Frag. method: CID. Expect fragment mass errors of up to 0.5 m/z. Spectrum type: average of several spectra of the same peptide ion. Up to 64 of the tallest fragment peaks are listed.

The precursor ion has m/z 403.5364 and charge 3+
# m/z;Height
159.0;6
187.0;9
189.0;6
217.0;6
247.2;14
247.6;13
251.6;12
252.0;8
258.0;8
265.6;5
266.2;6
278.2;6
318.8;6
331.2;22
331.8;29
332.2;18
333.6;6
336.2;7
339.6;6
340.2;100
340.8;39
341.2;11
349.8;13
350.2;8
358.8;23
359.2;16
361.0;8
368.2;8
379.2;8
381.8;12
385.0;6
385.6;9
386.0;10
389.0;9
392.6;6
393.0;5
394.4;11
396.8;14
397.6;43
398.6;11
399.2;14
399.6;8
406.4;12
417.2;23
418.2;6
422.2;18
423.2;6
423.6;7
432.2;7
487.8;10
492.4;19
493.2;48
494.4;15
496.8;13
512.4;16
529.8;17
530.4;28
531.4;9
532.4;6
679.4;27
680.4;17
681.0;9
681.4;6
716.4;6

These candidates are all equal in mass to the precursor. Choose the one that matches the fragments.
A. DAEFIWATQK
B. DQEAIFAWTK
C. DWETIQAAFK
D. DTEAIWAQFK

Which one? D, DTEAIWAQFK. The counts of b and y ions that match are 2 for A, 0 for B, 2 for C and 12 for D.

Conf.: confident
Peak identities:
y3: 422.2
y4: 493.2
y4++: 247.2
y5: 679.4
y5++: 340.2
y6++: 396.8
y7++: 432.2
y8++: 496.8
b2: 217.0
b4: 417.2
b5: 530.4
b5++: 265.6
b6: 716.4
b6++: 358.8
b7++: 394.4
b4-H2O: 399.2
b6-H2O++: 349.8
a2: 189.0
precursor-H2O+++: 397.6
immonium W: 159.0
b4 iso1: 418.2
y3 iso1: 423.2
y4 iso1: 494.4
b5 iso1: 531.4